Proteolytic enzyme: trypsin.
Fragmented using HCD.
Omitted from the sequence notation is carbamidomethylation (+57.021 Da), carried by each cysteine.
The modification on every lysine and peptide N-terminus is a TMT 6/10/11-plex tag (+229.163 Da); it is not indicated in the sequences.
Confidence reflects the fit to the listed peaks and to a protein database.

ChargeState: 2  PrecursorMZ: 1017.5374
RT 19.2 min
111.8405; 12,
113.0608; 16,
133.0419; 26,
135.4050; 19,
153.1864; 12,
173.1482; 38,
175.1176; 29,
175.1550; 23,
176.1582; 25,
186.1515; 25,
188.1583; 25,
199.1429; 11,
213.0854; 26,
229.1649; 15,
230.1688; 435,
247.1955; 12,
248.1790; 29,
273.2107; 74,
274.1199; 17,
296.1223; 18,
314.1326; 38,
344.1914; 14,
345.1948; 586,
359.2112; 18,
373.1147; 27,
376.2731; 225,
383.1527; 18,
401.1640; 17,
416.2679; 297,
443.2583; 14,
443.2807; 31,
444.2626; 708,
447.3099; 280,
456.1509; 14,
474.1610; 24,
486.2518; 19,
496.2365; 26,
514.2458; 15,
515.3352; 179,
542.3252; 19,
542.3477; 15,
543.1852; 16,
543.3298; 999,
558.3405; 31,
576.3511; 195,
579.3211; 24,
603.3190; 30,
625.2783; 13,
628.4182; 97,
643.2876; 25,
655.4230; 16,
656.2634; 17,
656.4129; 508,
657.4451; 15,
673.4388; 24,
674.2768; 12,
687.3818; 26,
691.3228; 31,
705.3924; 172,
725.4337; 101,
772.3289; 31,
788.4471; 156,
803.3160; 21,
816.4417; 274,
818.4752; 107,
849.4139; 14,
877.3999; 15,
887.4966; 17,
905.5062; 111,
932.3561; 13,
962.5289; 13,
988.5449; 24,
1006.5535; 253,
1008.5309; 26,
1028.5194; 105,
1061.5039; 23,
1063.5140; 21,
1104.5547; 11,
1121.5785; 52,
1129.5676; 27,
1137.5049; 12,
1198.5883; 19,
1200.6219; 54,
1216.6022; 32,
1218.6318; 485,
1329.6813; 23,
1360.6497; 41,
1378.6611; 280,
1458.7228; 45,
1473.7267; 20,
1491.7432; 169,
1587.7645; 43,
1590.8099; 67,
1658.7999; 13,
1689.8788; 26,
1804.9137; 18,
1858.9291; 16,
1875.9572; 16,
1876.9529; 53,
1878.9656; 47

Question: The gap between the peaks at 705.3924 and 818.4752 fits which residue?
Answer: With a residue mass of 113.0841, leucine or isoleucine (L/I) matches the gap of 113.0828.

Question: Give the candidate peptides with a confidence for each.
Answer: DVVICPDTSLEEAK [very high, 99%]

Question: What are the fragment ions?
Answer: y1 +K = 376.2731, y2 +A = 447.3099, y3 +E = 576.3511, y4 +E = 705.3924, y5 +L = 818.4752, y6 +S = 905.5062, y7 +T = 1006.5535, y8 +D = 1121.5785, y9 +P = 1218.6318, y10 +C = 1378.6611, y11 +I = 1491.7432, y12 +V = 1590.8099, y13 +V = 1689.8788, b1 +D = 345.1948, b2 +V = 444.2626, b3 +V = 543.3298, b4 +I = 656.4129, b5 +C = 816.4417, b7 +PD = 1028.5194, b8 +T = 1129.5676, b9 +S = 1216.6022, b10 +L = 1329.6813, b11 +E = 1458.7228, b12 +E = 1587.7645, b13 +A = 1658.7999, y3-H2O = 558.3405, y4-H2O = 687.3818, y6-H2O = 887.4966, y7-H2O = 988.5449, y8-NH3 = 1104.5547, y9-H2O = 1200.6219, y10-H2O = 1360.6497, y11-H2O = 1473.7267, b9-H2O = 1198.5883, a2 = 416.2679, a3 = 515.3352, a4 = 628.4182, a5 = 788.4471, parent-H2O++ = 1008.5309, internal-VV = 199.1429, internal-PD = 213.0854, internal-IC = 274.1199, internal-PDT-H2O = 296.1223, internal-PDT = 314.1326, internal-CPD = 373.1147, internal-PDTS = 401.1640, internal-CPDT = 474.1610, internal-PDTSL = 514.2458, internal-PDTSLE = 643.2876, immonium C(cam) = 133.0419, intact tag = 230.1688

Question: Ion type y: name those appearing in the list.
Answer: y1, y2, y3, y4, y5, y6, y7, y8, y9, y10, y11, y12 and y13.